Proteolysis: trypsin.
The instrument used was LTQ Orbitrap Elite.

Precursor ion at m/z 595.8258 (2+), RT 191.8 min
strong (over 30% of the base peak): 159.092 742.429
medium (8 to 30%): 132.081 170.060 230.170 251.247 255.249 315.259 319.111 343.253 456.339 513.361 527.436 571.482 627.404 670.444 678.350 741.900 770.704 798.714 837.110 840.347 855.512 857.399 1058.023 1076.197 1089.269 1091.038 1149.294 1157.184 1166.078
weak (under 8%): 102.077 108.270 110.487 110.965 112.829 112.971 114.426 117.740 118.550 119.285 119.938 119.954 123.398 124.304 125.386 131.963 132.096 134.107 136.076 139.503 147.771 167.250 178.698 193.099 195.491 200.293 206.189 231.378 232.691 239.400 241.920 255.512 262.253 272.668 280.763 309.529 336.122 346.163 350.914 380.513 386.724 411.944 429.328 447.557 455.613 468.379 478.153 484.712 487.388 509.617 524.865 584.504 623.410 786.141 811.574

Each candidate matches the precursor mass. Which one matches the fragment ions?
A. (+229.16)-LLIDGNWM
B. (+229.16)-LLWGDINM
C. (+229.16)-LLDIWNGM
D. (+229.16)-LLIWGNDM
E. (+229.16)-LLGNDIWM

Answer: E, (+229.16)-LLGNDIWM. Ion types: b and y; matched: 3 for A, 2 for B, 2 for C, 2 for D and 6 for E.

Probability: 0.99
Peak labels: 159.092 immonium W; 230.170 cleaved tag; 315.259 a1; 343.253 b1; 456.339 b2; 513.361 b3; 627.404 b4; 742.429 b5; 855.512 b6